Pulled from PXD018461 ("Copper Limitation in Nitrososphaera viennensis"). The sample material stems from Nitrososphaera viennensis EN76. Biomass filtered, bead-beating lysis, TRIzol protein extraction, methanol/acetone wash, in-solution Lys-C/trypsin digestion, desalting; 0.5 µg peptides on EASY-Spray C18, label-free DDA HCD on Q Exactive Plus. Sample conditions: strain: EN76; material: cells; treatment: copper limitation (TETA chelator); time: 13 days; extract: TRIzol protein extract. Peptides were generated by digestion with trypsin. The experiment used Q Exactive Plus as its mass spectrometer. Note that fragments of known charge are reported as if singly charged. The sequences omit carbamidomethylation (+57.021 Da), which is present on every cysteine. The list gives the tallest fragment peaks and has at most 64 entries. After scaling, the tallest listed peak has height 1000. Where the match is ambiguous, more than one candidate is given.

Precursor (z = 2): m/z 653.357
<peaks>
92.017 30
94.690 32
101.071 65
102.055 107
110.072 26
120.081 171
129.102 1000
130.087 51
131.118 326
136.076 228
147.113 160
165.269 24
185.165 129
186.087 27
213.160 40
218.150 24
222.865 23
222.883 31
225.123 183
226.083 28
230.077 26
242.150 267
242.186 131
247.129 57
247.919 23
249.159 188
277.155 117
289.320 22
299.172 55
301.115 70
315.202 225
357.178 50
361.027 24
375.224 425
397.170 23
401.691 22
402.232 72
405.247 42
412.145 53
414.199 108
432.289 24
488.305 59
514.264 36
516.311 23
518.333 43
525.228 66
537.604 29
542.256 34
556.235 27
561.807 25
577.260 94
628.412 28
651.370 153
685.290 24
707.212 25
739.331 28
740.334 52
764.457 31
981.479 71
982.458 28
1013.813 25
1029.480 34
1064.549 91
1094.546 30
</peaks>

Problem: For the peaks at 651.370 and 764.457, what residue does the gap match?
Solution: They sit 113.087 apart, and that matches leucine or isoleucine (L/I) (residue mass 113.084).

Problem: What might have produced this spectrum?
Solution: IQDNAIYIKID
Match confidence: 99%

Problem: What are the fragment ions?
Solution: {"101.071": "Q immonium", "136.076": "Y immonium", "225.123": "b2-NH3", "242.150": "b2", "247.129": "y2", "299.172": "int. NAI", "301.115": "int. DNA", "357.178": "b3", "375.224": "y3", "405.247": "int. YIK", "414.199": "int. DNAI", "488.305": "y4", "514.264": "a5", "518.333": "int. IYIK", "525.228": "b5-NH3", "542.256": "b5", "651.370": "y5", "764.457": "y6", "1064.549": "y9"}